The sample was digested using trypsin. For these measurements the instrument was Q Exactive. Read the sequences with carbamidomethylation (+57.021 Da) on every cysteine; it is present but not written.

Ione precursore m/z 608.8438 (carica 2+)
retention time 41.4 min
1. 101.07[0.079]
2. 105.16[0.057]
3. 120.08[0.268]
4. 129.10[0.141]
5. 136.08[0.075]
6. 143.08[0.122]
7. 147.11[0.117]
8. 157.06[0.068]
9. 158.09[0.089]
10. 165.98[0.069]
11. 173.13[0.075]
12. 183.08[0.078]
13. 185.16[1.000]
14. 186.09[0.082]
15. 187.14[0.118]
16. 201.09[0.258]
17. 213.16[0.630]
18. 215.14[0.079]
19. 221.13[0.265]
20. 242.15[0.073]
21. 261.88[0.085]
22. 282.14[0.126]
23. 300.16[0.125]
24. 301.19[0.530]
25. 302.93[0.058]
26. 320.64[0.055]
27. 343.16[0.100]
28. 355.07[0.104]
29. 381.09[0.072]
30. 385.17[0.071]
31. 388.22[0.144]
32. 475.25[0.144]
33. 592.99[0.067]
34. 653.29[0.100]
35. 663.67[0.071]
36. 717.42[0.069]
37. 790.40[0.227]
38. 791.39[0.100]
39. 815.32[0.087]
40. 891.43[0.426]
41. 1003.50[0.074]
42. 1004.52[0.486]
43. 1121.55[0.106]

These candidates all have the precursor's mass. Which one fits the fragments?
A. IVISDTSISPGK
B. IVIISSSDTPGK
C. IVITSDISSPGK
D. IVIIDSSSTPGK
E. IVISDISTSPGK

IVITSDISSPGK, option C. Match counts for b and y ions: 6 for A, 5 for B, 8 for C, 5 for D and 6 for E.

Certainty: firm, 99%
Labelled peaks:
147.11  y1
301.19  y3
388.22  y4
475.25  y5
790.40  y8
891.43  y9
1004.52  y10
213.16  b2
129.10  y1-H2O
185.16  a2
187.14  IT-CO internal
215.14  IT internal